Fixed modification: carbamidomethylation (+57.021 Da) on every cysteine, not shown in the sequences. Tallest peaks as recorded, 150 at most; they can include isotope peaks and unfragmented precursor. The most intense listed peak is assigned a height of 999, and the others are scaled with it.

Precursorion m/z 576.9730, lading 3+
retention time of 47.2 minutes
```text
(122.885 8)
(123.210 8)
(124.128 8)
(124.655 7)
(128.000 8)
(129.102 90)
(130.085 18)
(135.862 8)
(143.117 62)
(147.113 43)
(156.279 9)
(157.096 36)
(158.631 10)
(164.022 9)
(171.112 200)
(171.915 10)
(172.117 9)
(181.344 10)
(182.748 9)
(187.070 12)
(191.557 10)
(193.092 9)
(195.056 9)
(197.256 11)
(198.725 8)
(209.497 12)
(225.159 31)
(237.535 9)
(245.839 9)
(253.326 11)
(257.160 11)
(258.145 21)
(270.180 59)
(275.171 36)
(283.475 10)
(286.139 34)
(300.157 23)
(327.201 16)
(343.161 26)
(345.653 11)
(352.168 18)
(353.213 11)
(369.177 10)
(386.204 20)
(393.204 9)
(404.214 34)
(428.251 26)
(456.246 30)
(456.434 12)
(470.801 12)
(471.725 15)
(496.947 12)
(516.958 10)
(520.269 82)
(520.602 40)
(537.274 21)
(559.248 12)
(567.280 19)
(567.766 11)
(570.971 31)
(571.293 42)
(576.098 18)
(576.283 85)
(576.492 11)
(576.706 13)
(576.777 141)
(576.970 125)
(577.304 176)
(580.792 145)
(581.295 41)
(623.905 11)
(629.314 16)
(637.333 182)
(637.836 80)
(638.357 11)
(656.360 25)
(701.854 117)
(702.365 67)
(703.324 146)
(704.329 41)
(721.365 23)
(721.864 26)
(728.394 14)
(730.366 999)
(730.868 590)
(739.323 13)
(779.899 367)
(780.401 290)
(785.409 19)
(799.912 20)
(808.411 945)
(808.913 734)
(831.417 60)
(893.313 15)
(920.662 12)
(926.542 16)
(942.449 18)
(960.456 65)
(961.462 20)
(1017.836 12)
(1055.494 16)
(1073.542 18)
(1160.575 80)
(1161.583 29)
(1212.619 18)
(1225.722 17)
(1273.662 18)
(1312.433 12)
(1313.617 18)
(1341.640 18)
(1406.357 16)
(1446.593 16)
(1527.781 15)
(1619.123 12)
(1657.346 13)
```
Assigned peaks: 129.10 [y(1)-H2O], 130.09 [y(1)-NH3], 143.12 [a(2)], 147.11 [y(1)], 157.10 [internal-GV], 171.11 [b(2)], 172.12 [b(2) M+1], 187.07 [internal-GE], 257.16 [y(2)-H2O], 258.15 [y(2)-NH3], 270.18 [b(3)], 275.17 [y(2)], 286.14 [internal-VGE], 300.16 [internal-GEI], 327.20 [b(4)], 343.16 [y(6)-H2O++], 352.17 [y(6)++], 386.20 [y(3)-H2O], 404.21 [y(3)], 428.25 [a(5)], 456.25 [b(5)], 471.73 [y(8)-H2O++], 520.27 [y(14)+++], 520.60 [y(14)+++ M+1], 537.27 [y(9)++], 570.97 [parent-H2O+++], 571.29 [parent-NH3+++], 576.97 [parent+++], 577.30 [parent+++ M+1], 580.79 [y(10)++], 581.30 [y(10)++ M+1], 637.33 [y(11)++], 637.84 [y(11)++ M+1], 656.36 [b(7)], 701.85 [y(12)++], 703.32 [y(6)], 704.33 [y(6) M+1], 721.37 [y(13)-H2O++], 721.86 [y(13)-H2O++ M+1], 730.37 [y(13)++], 730.87 [y(13)++ M+1], 779.90 [y(14)++], 780.40 [y(14)++ M+1], 808.41 [y(15)++], 808.91 [y(15)++ M+1], 831.42 [y(7)], 942.45 [y(8)-H2O], 960.46 [y(8)], 961.46 [y(8) M+1], 1073.54 [y(9)], 1160.58 [y(10)], 1161.58 [y(10) M+1], 1273.66 [y(11)]
ID: LGVGEISLEKPSDEQK (secure)
Mods: none
Theoretical neutral mass: 1727.8941 Da
Cleavages seen: 13 of 15
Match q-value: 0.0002
Source protein: Pre-mRNA-processing protein 45 (prp45, Q09882)
Residues: 131-146
Species: Schizosaccharomyces pombe
Neutral mass: 1727.897 Da
Stretches of unproven order: P11-D13

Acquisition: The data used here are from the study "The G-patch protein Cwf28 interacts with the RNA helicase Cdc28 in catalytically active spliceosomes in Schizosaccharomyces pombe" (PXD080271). Species of origin: Schizosaccharomyces pombe. Enzyme used for proteolysis: trypsin. The measurements used LTQ Orbitrap Elite as the mass spectrometer and HCD for fragmentation.